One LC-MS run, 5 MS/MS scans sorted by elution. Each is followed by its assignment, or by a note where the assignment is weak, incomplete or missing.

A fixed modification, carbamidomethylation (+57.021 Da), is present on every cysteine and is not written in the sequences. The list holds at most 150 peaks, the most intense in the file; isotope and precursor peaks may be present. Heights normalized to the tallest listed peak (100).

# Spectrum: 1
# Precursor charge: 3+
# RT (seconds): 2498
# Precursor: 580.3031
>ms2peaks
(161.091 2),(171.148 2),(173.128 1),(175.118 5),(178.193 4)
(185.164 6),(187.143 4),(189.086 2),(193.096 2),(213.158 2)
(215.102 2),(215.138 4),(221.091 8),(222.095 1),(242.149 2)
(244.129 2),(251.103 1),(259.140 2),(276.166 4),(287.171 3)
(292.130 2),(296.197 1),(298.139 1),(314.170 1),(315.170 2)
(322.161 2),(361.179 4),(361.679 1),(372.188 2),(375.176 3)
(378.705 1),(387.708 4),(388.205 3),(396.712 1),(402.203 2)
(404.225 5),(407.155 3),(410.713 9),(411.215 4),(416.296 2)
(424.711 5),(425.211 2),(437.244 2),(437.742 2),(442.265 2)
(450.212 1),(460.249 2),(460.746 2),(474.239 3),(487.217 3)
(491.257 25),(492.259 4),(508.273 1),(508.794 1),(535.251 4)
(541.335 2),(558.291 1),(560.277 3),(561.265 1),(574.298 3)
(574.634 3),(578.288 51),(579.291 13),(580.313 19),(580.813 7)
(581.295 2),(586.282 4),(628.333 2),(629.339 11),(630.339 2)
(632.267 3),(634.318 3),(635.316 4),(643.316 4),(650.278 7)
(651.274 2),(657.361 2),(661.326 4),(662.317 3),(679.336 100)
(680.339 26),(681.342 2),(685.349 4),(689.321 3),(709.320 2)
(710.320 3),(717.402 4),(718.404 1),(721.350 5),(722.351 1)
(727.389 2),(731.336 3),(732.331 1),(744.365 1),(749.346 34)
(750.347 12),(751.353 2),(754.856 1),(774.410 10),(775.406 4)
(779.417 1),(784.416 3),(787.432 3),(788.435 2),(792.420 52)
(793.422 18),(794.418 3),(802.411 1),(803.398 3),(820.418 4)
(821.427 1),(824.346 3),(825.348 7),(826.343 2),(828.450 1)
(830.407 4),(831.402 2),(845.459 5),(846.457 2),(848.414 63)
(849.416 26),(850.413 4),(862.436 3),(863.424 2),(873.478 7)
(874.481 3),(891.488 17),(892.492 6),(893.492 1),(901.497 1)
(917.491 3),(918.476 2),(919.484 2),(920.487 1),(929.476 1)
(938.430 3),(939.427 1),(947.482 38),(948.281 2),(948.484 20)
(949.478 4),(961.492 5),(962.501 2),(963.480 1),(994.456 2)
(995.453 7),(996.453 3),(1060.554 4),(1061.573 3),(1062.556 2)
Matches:
1) YGADKDVVVLTSSQTR 99%
Fragment matches:
| m/z | ion |
|---|---|
| 175.118 | y1 +R |
| 276.166 | y2 +T |
| 404.225 | y3 +Q |
| 491.257 | y4 +S |
| 578.288 | y5 +S |
| 679.336 | y6 +T |
| 792.420 | y7 +L |
| 396.712 | y7^2 |
| 891.488 | y8 +V |
| 221.091 | b2 +YG |
| 292.130 | b3 +A |
| 407.155 | b4 +D |
| 535.251 | b5 +K |
| 650.278 | b6 +D |
| 749.346 | b7 +V |
| 375.176 | b7^2 |
| 848.414 | b8 +V |
| 424.711 | b8^2 |
| 947.482 | b9 +V |
| 259.140 | y2-NH3 |
| 560.277 | y5-H2O |
| 561.265 | y5-NH3 |
| 661.326 | y6-H2O |
| 774.410 | y7-H2O |
| 387.708 | y7-H2O^2 |
| 873.478 | y8-H2O |
| 437.244 | y8-H2O^2 |
| 779.417 | y15-H2O^2 |
| 632.267 | b6-H2O |
| 731.336 | b7-H2O |
| 830.407 | b8-H2O |
| 929.476 | b9-H2O |
| 193.096 | a2 |
| 721.350 | a7 |
| 820.418 | a8 |
| 919.484 | a9 |
| 574.298 | precursor-H2O^3 |
| 161.091 | int(TS-CO) |
| 185.164 | int(VL-CO) |
| 187.143 | int(LT-CO) |
| 189.086 | int(TS) |
| 213.158 | int(VL) |
| 215.102 | int(DV) |
| 215.138 | int(LT) |
| 244.129 | int(DK) |
| 314.170 | int(DVV) |
| 372.188 | int(GADK) |
| 442.265 | int(KDVV) |
| 222.095 | b2+i |
| 425.211 | b8^2+i |
| 437.742 | y8-H2O^2+i |
| 492.259 | y4+i |
| 574.634 | precursor-H2O^3+i |
| 579.291 | y5+i |
| 680.339 | y6+i |
| 681.342 | y6+2i |
| 722.351 | a7+i |
| 750.347 | b7+i |
| 751.353 | b7+2i |
| 793.422 | y7+i |
| 821.427 | a8+i |
| 849.416 | b8+i |
| 850.413 | b8+2i |
| 874.481 | y8-H2O+i |
| 892.492 | y8+i |
| 893.492 | y8+2i |
| 920.487 | a9+i |
| 948.484 | b9+i |

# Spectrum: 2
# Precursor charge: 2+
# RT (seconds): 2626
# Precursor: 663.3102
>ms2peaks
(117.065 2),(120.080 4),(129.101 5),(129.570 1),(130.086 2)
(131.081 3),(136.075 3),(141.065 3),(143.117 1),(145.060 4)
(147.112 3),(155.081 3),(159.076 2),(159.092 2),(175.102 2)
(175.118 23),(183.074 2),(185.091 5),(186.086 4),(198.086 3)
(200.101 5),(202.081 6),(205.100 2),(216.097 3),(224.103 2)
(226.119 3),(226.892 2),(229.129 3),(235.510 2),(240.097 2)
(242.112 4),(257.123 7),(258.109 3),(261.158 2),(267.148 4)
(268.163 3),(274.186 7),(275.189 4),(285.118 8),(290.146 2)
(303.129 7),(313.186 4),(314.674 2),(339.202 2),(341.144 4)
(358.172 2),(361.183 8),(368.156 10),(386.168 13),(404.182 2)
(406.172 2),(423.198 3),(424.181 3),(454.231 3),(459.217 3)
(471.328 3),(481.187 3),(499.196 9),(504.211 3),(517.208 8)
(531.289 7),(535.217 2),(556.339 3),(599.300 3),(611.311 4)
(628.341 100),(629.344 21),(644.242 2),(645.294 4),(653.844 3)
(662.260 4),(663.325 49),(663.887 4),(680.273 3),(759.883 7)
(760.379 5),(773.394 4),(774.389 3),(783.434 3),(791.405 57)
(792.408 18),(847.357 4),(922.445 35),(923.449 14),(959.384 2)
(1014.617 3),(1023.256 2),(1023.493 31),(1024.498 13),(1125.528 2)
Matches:
1) FISSLNEMDNR 70%
2) another sequence or form 30%
Fragment matches:
| m/z | ion |
|---|---|
| 175.118 | y1 +R |
| 404.182 | y3 +DN |
| 535.217 | y4 +M |
| 261.158 | b2 +FI |
| 791.405 | b7 |
| 922.445 | b8 +M |
| 517.208 | y4-H2O |
| 773.394 | b7-H2O |
| 120.080 | Imm-F |
| 792.408 | b7+i |
| 923.449 | b8+i |

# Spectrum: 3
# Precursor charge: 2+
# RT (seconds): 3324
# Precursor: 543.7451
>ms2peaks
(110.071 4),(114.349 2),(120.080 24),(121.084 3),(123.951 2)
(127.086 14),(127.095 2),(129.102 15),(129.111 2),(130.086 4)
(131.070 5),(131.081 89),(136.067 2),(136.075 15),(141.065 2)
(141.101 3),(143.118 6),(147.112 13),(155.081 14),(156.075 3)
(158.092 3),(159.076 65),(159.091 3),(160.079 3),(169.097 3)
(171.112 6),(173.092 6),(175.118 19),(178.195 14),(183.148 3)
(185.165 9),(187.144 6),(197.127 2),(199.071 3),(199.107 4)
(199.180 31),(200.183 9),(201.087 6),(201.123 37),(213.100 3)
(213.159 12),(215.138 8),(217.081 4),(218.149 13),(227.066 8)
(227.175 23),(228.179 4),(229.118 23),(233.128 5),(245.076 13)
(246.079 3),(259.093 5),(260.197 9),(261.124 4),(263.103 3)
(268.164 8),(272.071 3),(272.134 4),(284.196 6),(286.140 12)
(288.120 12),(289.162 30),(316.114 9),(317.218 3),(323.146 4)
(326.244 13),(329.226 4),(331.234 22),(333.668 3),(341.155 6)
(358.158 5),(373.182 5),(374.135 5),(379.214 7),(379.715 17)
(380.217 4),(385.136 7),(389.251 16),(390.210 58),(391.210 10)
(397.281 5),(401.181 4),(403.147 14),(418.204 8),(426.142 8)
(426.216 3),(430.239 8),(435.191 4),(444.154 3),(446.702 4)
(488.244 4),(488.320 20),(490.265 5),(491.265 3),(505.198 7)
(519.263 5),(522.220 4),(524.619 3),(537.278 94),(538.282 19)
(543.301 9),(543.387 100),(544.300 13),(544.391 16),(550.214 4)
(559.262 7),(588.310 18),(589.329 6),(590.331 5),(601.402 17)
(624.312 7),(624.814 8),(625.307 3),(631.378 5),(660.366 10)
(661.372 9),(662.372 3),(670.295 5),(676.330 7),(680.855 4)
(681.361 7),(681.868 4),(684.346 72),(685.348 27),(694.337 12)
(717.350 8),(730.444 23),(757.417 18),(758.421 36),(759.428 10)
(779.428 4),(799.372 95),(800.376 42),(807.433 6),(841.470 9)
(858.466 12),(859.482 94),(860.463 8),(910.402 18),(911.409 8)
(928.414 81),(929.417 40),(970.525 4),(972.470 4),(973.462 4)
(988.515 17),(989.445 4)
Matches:
1) SAEDFFTGGR 99%
Fragment matches:
| m/z | ion |
|---|---|
| 175.118 | y1 +R |
| 289.162 | y3 +GG |
| 390.210 | y4 +T |
| 537.278 | y5 +F |
| 684.346 | y6 +F |
| 799.372 | y7 +D |
| 928.414 | y8 +E |
| 159.076 | b2 +SA |
| 288.120 | b3 +E |
| 403.147 | b4 +D |
| 550.214 | b5 +F |
| 158.092 | y1-NH3 |
| 272.134 | y3-NH3 |
| 373.182 | y4-NH3 |
| 519.263 | y5-H2O |
| 333.668 | y6-H2O^2 |
| 910.402 | y8-H2O |
| 141.065 | b2-H2O |
| 385.136 | b4-H2O |
| 131.081 | a2 |
| 522.220 | a5 |
| 173.092 | int(AE-CO) |
| 201.087 | int(AE) |
| 217.081 | int(ED-CO) |
| 227.066 | int(ED-H2O) |
| 245.076 | int(ED) |
| 263.103 | int(DF) |
| 316.114 | int(AED) |
| 120.080 | Imm-F |
| 121.084 | Imm-F+i |
| 160.079 | b2+i |
| 246.079 | int(ED)+i |
| 391.210 | y4+i |
| 538.282 | y5+i |
| 685.348 | y6+i |
| 800.376 | y7+i |
| 911.409 | y8-H2O+i |
| 929.417 | y8+i |
Another precursor seems to contribute: LITPAVVSER [z=2] - b2 227.175, y4 490.265, y5 589.329, y6 660.366, y7 757.417, y8 858.466

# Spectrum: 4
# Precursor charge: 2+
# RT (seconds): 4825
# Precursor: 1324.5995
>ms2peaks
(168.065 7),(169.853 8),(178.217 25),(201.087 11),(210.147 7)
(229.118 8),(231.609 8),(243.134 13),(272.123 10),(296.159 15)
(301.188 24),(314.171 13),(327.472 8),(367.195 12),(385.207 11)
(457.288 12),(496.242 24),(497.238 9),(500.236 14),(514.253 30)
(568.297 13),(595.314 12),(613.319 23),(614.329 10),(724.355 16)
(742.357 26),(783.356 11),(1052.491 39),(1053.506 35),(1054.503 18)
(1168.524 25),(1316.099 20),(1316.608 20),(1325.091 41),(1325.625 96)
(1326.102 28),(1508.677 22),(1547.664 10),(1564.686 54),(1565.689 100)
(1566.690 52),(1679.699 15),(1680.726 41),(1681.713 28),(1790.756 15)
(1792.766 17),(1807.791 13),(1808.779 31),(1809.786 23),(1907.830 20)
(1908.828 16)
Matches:
1) ELAAEVEVQDGPNEDGEMFMRPGK 99%
Fragment matches:
| m/z | ion |
|---|---|
| 301.188 | y3 +PGK |
| 457.288 | y4 +R |
| 1052.491 | y9 |
| 1564.686 | y14 |
| 1679.699 | y15 +D |
| 1807.791 | y16 +Q |
| 243.134 | b2 +EL |
| 314.171 | b3 +A |
| 385.207 | b4 +A |
| 514.253 | b5 +E |
| 613.319 | b6 +V |
| 742.357 | b7 +E |
| 1547.664 | y14-NH3 |
| 1790.756 | y16-NH3 |
| 296.159 | b3-H2O |
| 367.195 | b4-H2O |
| 496.242 | b5-H2O |
| 595.314 | b6-H2O |
| 724.355 | b7-H2O |
| 1316.099 | precursor-NH3^2 |
| 201.087 | int(AE) |
| 229.118 | int(EV) |
| 272.123 | int(AAE) |
| 1316.608 | precursor-NH3^2+i |
| 1565.689 | y14+i |
| 1566.690 | y14+2i |

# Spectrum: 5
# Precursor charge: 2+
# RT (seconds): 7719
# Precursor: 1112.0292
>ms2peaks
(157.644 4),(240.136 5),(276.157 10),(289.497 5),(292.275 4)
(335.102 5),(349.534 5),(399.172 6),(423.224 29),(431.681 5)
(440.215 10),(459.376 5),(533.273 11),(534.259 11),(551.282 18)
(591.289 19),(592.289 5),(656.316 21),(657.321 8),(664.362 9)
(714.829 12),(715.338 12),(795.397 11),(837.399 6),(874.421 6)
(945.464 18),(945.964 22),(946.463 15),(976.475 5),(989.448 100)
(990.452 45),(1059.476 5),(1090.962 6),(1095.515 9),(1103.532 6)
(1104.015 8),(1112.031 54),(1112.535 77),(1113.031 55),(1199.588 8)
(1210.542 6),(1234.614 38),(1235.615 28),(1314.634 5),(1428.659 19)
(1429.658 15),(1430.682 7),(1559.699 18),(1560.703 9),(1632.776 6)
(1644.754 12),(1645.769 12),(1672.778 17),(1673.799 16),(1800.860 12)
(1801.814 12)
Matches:
1) FADTRPWDPLNDMIQFEK 99%
Fragment matches:
| m/z | ion |
|---|---|
| 276.157 | y2 +EK |
| 423.224 | y3 +F |
| 551.282 | y4 +Q |
| 664.362 | y5 +I |
| 795.397 | y6 +M |
| 1234.614 | y10 |
| 1632.776 | y13 +PWD |
| 945.464 | y15^2 +TR |
| 591.289 | b5 |
| 874.421 | b7 +PW |
| 989.448 | b8 +D |
| 1199.588 | b10 +PL |
| 1428.659 | b12 +ND |
| 714.829 | b12^2 |
| 1559.699 | b13 +M |
| 1672.778 | b14 +I |
| 1800.860 | b15 +Q |
| 533.273 | y4-H2O |
| 534.259 | y4-NH3 |
| 1103.532 | precursor-NH3^2 |
| 1112.031 | precursor^2 |
| 440.215 | int(DPLN) |
| 592.289 | b5+i |
| 945.964 | y15^2+i |
| 946.463 | y15^2+2i |
| 990.452 | b8+i |
| 1112.535 | precursor^2+i |
| 1113.031 | precursor^2+2i |
| 1235.615 | y10+i |
| 1429.658 | b12+i |
| 1560.703 | b13+i |

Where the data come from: Sample source (organism): Homo sapiens. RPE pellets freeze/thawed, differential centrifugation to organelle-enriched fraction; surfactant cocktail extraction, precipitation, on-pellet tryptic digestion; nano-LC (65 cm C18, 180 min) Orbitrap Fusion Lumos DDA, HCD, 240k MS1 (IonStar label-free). Recorded for this sample: material: retinal pigment epithelium, organelle-enriched fraction; clinical group: early AMD (Minnesota Grading System stage 2). Cleavage enzyme: trypsin. The instrument in this experiment was Orbitrap Fusion Lumos.